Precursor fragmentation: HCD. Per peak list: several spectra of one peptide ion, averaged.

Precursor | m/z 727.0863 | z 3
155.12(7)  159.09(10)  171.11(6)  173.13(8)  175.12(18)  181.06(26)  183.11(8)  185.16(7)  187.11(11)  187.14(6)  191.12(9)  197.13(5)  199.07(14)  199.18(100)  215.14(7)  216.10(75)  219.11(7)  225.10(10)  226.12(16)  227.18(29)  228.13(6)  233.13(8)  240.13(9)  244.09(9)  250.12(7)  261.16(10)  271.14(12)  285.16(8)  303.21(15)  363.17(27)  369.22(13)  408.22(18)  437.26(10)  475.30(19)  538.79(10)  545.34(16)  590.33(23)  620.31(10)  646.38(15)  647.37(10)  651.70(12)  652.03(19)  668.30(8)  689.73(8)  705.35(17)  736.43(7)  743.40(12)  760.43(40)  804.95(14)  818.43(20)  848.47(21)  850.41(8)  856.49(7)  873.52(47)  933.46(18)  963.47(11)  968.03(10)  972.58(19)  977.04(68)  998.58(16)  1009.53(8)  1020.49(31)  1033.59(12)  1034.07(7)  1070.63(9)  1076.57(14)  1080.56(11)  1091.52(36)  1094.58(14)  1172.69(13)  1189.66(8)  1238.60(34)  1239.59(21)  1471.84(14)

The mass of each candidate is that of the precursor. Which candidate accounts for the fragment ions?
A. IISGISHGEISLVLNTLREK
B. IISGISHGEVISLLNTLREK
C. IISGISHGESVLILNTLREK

It's A: IISGISHGEISLVLNTLREK. b and y ions that find a matching peak: 15 for A, 12 for B and 13 for C.

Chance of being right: 99%
Ions assigned: 171.11 is internal-GI, 187.14 is internal-TL-28, 197.13 is internal-TL-18, 199.18 is a2, 215.14 is internal-TL, 216.10 is internal-NT, 225.10 is internal-SH, 227.18 is b2, 228.13 is internal-LN, 437.26 is y7^2, 538.79 is b11-18^2, 545.34 is y4, 646.38 is y5, 651.70 is y18^3, 652.03 is y18^3+i, 736.43 is y13^2, 743.40 is y6-17, 760.43 is y6, 804.95 is y14^2, 848.47 is y15^2, 856.49 is y7-17, 873.52 is y7, 968.03 is y18-18^2, 972.58 is y8, 977.04 is y18^2, 1033.59 is y19^2, 1076.57 is b11-18, 1094.58 is b11, 1172.69 is y10, 1189.66 is b12-18, 1471.84 is y13